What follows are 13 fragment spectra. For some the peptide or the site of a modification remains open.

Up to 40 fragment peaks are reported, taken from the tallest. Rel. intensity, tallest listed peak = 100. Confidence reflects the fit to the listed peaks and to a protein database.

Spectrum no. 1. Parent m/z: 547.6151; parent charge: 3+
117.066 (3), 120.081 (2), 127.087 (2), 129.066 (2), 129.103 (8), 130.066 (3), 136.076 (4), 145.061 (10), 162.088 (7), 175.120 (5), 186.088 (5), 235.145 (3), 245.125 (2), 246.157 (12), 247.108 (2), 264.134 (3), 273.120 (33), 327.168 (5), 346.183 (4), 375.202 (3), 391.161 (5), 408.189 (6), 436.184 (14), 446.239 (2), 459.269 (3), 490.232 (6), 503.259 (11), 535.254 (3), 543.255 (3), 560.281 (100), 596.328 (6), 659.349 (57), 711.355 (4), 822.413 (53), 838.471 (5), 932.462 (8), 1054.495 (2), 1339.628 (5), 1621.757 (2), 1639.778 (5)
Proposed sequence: AK[Carbamyl]TAC[Carbamidomethyl]EVAEISYKK
Posterior probability: 15%
Other candidates: [Carbamyl]-AKTAC[Carbamidomethyl]EVAEISYKK - 15%; AKTAC[Carbamidomethyl]EVAEISYKK[Carbamyl] - 5%; another sequence or form - 65%
Interpreted peaks (first sequence):
838.471,y7
129.103,y1-H2O
327.168,b3-NH3
136.076,imm. Y

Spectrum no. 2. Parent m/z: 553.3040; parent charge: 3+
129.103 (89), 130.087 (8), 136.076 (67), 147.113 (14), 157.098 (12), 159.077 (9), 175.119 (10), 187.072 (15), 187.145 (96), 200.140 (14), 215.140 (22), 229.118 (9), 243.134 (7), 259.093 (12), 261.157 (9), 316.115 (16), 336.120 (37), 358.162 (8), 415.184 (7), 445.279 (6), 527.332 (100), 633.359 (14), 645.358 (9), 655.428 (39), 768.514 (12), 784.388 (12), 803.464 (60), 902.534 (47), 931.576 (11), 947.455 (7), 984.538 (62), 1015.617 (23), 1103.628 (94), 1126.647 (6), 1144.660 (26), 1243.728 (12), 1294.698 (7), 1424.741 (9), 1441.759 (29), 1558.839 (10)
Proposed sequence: VGEEVEIVGIK[Carbamidomethyl]ETAK
Posterior probability: 50%
Other candidates: VGEEVEIVGIKE[Carbamidomethyl]TAK - 20%; another sequence or form - 30%
Interpreted peaks (first sequence):
147.113,y1
633.359,y5
803.464,y7
902.534,y8
1015.617,y9
1144.660,y10
1243.728,y11
1558.839,y14
157.098,b2
415.184,b4
130.087,y1-NH3
200.140,y2-H2O
1126.647,y10-H2O
129.103,a2
316.115,internal GEE
358.162,internal EEV

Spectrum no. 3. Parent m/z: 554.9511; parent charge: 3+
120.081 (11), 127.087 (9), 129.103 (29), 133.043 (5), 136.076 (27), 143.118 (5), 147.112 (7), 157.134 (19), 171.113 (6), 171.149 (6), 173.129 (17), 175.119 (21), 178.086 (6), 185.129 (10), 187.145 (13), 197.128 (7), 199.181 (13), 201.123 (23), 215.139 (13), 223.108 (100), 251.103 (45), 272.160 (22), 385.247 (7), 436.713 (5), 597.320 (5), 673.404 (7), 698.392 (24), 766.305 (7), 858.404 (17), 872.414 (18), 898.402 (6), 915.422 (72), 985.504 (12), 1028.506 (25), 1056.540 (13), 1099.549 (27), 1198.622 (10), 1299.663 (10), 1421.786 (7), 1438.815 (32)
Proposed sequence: SYLTVAIGC[Carbamidomethyl]TGGK[Carbamyl]HR
Posterior probability: 85%
Other candidates: another sequence or form - 15%
Calculated monoisotopic mass: 1661.8308 Da
Interpreted peaks:
175.119,y1
597.320,y5
858.404,y7
915.422,y8
1028.506,y9
1099.549,y10
1198.622,y11
1299.663,y12
251.103,b2
898.402,y8-NH3
223.108,a2
143.118,internal VA-CO
157.134,internal AI-CO
171.113,internal VA
173.129,internal TV-CO
185.129,internal AI
187.145,internal LT-CO
197.128,internal LT-H2O
201.123,internal TV
215.139,internal LT
272.160,internal TVA
385.247,internal LTVA
133.043,imm. C(cam)
136.076,imm. Y

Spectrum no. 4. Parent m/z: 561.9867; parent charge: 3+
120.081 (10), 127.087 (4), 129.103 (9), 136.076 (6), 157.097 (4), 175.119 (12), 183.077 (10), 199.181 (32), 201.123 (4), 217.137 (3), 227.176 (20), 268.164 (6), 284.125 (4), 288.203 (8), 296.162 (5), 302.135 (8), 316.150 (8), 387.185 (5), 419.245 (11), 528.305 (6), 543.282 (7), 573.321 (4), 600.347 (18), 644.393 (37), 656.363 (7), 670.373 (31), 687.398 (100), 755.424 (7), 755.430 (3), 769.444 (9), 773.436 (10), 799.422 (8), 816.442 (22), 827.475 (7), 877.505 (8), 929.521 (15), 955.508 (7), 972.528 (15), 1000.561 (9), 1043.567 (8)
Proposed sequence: LLVSDLAGVEPK[Carbamyl]MLR
Posterior probability: 90%
Other candidates: nothing close
Calculated monoisotopic mass: 1682.9389 Da
Interpreted peaks:
175.119,y1
288.203,y2
419.245,y3
687.398,y5
816.442,y6
972.528,y8
1043.567,y9
227.176,b2
528.305,b5
769.444,b8
755.424,b14(2+)
573.321,y4-NH3
670.373,y5-NH3
955.508,y8-NH3
199.181,a2
129.103,internal GV-CO
157.097,internal GV
284.125,internal VSD-H2O
302.135,internal VSD
316.150,internal SDL
387.185,internal SDLA

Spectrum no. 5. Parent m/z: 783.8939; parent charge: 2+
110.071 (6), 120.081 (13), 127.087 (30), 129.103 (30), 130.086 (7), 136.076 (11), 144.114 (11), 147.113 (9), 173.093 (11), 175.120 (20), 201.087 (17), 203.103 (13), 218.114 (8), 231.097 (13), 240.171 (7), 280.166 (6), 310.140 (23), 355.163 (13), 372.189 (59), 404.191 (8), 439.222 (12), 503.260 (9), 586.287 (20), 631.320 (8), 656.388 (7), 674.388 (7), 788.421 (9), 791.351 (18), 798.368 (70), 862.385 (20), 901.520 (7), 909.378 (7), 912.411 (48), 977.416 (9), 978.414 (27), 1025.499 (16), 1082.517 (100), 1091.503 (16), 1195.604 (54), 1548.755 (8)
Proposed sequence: AEK[Carbamyl]LGINPDFYEK
Posterior probability: 90%
Other candidates: nothing close
Calculated monoisotopic mass: 1565.7726 Da | Protein: Lon protease (lon, A0A7H8UKE8)
Interpreted peaks:
147.113,y1
439.222,y3
586.287,y4
798.368,y6
912.411,y7
1025.499,y8
1082.517,y9
1195.604,y10
201.087,b2
372.189,b3
129.103,y1-H2O
130.086,y1-NH3
355.163,b3-NH3
173.093,a2
120.081,imm. F
136.076,imm. Y

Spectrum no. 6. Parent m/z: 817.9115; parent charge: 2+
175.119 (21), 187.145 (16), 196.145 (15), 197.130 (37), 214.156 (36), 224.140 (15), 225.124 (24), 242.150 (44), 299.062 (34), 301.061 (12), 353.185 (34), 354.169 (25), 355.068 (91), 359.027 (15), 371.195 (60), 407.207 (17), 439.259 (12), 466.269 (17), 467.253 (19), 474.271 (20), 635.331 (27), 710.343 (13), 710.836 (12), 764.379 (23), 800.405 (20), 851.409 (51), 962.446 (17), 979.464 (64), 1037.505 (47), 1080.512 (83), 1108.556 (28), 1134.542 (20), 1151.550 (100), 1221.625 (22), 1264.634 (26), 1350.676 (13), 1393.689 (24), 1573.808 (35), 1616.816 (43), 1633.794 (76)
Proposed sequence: QLEIATQSEGK[Carbamyl]TMR
Posterior probability: 90%
Other candidates: nothing close
Calculated monoisotopic mass: 1633.8094 Da | Protein: Chaperone protein ClpB (clpB, A0A7H8UE04)
Interpreted peaks:
175.119,y1
407.207,y3
635.331,y5
764.379,y6
851.409,y7
979.464,y8
1080.512,y9
1151.550,y10
1264.634,y11
1393.689,y12
242.150,b2
371.195,b3
962.446,y8-NH3
224.140,b2-H2O
225.124,b2-NH3
353.185,b3-H2O
354.169,b3-NH3
466.269,b4-H2O
467.253,b4-NH3
214.156,a2

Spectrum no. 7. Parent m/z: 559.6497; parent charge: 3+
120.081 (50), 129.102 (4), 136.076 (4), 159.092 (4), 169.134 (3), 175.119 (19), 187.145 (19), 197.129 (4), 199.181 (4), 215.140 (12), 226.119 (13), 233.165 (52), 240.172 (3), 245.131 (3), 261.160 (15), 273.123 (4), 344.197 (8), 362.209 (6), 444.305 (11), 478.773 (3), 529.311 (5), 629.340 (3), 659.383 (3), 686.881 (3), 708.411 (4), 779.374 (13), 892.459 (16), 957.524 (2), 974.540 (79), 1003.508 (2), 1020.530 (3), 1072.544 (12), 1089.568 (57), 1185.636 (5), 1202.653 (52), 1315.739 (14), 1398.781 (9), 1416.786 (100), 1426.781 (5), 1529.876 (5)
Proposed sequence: FITIIN[Deamidated]NTLSDIRR
Posterior probability: 98%
Other candidates: nothing close
Calculated monoisotopic mass: 1675.9257 Da | Protein: Acetyltransferase component of pyruvate dehydrogenase complex (aceF, A0A2T4Y562)
Interpreted peaks:
175.119,y1
444.305,y3
974.540,y8
1089.568,y9
1202.653,y10
1315.739,y11
1416.786,y12
1529.876,y13
261.160,b2
362.209,b3
629.340,y5-NH3
478.773,y8-H2O(2+)
1072.544,y9-NH3
1185.636,y10-NH3
1398.781,y12-H2O
344.197,b3-H2O
233.165,a2
187.145,internal IT-CO
197.129,internal IT-H2O
215.140,internal IT
120.081,imm. F

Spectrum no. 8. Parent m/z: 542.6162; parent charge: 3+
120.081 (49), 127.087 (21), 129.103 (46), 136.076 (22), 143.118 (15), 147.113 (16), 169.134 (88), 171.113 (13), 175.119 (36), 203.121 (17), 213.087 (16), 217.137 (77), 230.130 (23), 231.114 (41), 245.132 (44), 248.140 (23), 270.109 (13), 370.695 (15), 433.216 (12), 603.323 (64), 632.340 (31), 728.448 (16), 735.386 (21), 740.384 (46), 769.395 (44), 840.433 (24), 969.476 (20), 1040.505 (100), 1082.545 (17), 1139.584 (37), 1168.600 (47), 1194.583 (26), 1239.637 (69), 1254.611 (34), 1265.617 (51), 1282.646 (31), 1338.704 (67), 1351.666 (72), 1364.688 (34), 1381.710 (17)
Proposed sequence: LMVAK[Carbamyl]GGWHGLGNSR
Posterior probability: 80%
Other candidates: another sequence or form - 20%
Interpreted peaks:
175.119,y1
433.216,y4
603.323,y6
740.384,y7
370.695,y7(2+)
1040.505,y10
1282.646,y12
1381.710,y13
245.132,b2
1364.688,b13
1194.583,y11-NH3
1265.617,y12-NH3
217.137,a2

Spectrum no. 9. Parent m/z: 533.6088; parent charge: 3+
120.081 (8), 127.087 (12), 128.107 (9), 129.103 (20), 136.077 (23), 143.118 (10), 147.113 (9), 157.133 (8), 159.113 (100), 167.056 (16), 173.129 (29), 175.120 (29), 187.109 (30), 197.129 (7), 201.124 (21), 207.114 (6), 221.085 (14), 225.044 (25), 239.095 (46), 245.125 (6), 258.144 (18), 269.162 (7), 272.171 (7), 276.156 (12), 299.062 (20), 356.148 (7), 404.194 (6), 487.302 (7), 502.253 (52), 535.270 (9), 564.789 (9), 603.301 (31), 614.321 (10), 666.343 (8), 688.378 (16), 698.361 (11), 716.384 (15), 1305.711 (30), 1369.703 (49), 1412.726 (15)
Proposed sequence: unassigned

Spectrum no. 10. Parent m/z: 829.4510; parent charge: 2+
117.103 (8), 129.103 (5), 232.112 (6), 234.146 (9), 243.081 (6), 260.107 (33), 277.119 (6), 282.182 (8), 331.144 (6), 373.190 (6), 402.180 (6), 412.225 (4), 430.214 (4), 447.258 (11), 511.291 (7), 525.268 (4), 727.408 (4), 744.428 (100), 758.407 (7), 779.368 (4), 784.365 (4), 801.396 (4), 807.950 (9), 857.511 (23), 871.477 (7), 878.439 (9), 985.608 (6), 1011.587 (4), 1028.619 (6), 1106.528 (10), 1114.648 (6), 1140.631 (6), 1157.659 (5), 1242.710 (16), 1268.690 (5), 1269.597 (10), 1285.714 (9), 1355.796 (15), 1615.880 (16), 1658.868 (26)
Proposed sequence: VC[Carbamidomethyl]LGAEK[Carbamyl]IPSINVSK
Posterior probability: 90%
Other candidates: nothing close
Calculated monoisotopic mass: 1656.8869 Da
Interpreted peaks:
234.146,y2
447.258,y4
744.428,y7
857.511,y8
1028.619,y9
1157.659,y10
1285.714,y12
260.107,b2
373.190,b3
430.214,b4
801.396,b7
129.103,y1-H2O
727.408,y7-NH3
1011.587,y9-NH3
1140.631,y10-NH3
1268.690,y12-NH3
784.365,b7-NH3
232.112,a2
331.144,internal C[Carbamidomethyl]LG
402.180,internal C[Carbamidomethyl]LGA
511.291,internal EK[Carbamyl]IP

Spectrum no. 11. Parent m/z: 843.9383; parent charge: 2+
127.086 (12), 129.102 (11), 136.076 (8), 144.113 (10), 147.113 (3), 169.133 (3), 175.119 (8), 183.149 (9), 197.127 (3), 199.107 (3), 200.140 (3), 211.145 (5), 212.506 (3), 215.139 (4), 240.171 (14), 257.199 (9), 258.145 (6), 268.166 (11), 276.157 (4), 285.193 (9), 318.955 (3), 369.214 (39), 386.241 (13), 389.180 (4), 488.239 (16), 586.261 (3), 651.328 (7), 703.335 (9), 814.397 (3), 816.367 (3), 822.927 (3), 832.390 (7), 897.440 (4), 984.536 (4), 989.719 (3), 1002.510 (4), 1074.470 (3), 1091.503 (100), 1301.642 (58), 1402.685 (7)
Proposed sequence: K[Carbamyl]LTPLPYQSQPDEK
Posterior probability: 90%
Other candidates: nothing close
Calculated monoisotopic mass: 1685.8625 Da
Interpreted peaks:
147.113,y1
276.157,y2
488.239,y4
703.335,y6
1091.503,y9
1301.642,y11
651.328,y11(2+)
1402.685,y12
285.193,b2
386.241,b3
984.536,b8
129.102,y1-H2O
258.145,y2-H2O
1074.470,y9-NH3
268.166,b2-NH3
369.214,b3-NH3
144.113,a1
257.199,a2
183.149,internal PL-CO
197.127,internal LT-H2O
199.107,internal TP
211.145,internal PL
215.139,internal LT
136.076,imm. Y

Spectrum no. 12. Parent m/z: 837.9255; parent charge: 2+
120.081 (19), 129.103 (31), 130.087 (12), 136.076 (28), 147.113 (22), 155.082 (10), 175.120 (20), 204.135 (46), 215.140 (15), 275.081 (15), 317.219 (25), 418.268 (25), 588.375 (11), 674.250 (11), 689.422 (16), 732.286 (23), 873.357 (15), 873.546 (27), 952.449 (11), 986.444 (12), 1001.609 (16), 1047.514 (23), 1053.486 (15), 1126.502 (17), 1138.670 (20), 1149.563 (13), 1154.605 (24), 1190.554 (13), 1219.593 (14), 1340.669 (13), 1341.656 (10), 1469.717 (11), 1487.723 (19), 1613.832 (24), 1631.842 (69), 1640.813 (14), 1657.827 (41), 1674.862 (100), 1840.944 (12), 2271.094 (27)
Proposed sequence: [Carbamyl]-SYENHQALTGLTLGK
Posterior probability: 80%
Other candidates: another sequence or form - 20%
Interpreted peaks:
147.113,y1
204.135,y2
317.219,y3
418.268,y4
588.375,y6
689.422,y7
873.546,y9
1001.609,y10
1138.670,y11
674.250,b5
873.357,b7
986.444,b8
129.103,y1-H2O
130.087,y1-NH3
1126.502,b10-H2O
1674.862,precursor
136.076,imm. Y

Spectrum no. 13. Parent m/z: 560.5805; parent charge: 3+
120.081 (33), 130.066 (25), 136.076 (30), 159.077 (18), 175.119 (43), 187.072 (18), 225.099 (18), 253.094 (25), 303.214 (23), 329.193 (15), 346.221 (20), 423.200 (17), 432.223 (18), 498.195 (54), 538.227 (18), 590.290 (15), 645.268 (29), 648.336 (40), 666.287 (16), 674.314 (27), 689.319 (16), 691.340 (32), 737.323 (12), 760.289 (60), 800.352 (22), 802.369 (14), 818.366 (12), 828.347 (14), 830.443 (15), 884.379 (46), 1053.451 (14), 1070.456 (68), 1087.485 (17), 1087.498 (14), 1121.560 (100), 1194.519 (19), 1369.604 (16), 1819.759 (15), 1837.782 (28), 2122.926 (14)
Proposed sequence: HSASDFDTQTEDK[Carbamyl]R
Posterior probability: 90%
Other candidates: nothing close
Calculated monoisotopic mass: 1678.7183 Da
Interpreted peaks:
175.119,y1
346.221,y2
590.290,y4
691.340,y5
225.099,b2
498.195,b5
645.268,b6
760.289,b7
329.193,y2-NH3
674.314,y5-NH3
802.369,y6-NH3
120.081,imm. F

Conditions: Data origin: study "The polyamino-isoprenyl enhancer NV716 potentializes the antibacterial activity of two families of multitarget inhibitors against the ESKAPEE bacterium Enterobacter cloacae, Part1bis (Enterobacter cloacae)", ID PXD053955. Organism(s): Enterobacter cloacae. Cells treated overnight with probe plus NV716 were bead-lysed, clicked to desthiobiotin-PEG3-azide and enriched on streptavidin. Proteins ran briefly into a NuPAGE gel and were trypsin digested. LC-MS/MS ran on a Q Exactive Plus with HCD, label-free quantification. Enzyme: trypsin. Analysis was carried out on Q Exactive Plus. Fragments with a clear isotope pattern were recalculated as singly charged ions.